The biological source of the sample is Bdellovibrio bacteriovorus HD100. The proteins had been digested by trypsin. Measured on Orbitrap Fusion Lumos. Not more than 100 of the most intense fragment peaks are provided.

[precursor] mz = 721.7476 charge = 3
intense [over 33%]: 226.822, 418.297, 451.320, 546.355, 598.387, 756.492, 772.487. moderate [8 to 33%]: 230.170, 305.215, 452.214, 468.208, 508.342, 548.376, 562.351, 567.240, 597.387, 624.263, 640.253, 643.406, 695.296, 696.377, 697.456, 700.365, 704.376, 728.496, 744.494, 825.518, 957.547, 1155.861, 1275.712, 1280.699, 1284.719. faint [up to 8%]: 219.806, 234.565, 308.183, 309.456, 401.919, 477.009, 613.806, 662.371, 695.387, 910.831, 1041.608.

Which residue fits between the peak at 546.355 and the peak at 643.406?
With a residue mass of 97.053, proline (P) matches the gap of 97.051.

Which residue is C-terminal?
Lysine, i.e. K.

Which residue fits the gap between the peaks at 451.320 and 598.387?
The residue mass of phenylalanine (F) is 147.068, which matches the gap of 147.067.

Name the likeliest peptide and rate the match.
1) (+304.21)-LQPLPPQEDGSVFK(+304.21)	0.99

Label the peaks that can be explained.
598.387	y(2)
756.492	b(4)
546.355	b(2)
451.320	y(1)
418.297	b(1)
697.456	y(3)
728.496	a(4)
704.376	y(10)²⁺
567.240	int. PPQED
624.263	int. PPQEDG
305.215	intact tag
643.406	b(3)
452.214	int. PPQE

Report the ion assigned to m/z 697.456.
The ion observed at m/z 697.456 is y(3). It represents the last 3 residues (VFK), charge 1+.

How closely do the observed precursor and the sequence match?
Calculated m/z 721.7484 implies an error of -1.1 ppm.